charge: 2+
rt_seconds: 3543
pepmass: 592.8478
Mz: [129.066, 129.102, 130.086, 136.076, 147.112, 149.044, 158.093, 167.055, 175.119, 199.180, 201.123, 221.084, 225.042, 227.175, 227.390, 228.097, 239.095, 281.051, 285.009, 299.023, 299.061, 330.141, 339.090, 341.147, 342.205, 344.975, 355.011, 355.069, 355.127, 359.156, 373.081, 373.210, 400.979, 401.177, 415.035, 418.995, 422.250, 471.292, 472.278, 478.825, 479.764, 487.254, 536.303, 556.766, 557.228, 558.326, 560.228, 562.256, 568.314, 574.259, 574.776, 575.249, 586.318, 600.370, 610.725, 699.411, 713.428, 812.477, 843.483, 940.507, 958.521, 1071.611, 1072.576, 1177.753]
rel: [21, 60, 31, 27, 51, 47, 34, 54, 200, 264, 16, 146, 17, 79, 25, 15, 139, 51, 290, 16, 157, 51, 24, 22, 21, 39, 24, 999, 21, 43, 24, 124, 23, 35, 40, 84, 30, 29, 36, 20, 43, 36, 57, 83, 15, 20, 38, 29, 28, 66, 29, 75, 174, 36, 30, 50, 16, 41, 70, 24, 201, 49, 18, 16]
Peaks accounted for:
- 147.112: y_1 +K
- 373.210: y_3 +PE
- 472.278: y_4 +V
- 600.370: y_5 +K
- 843.483: y_8 +GSV
- 422.250: y_8^2
- 958.521: y_9 +D
- 479.764: y_9^2
- 1071.611: y_10 +L
- 536.303: y_10^2
- 227.175: b_2 +IL
- 342.205: b_3 +D
- 713.428: b_7
- 812.477: b_8 +V
- 129.102: y_1-H2O
- 130.086: y_1-NH3
- 940.507: y_9-H2O
- 199.180: a_2
- 359.156: int. DGSV
Likeliest peptide: ILDGSVKVPEK [high, 99%]
Mods: none
Chemical formula: C53H93N13O17
Monoisotopic mass: 1183.6812 Da
Precursor mass error: -0.2 ppm
Bonds covered: 7 of 10
Measured neutral mass: 1183.681 Da

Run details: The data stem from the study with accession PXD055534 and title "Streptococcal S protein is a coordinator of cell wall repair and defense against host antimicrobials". The sample originates from Streptococcus pneumoniae D39. Experimental condition: strain: D39; material: cell lysate; medium: C+Y medium; time: exponential phase (OD600 0.2); extract: GFP-Trap pull-down. Proteins were cut into peptides with trypsin. Acquisition was done on Orbitrap Exploris 480.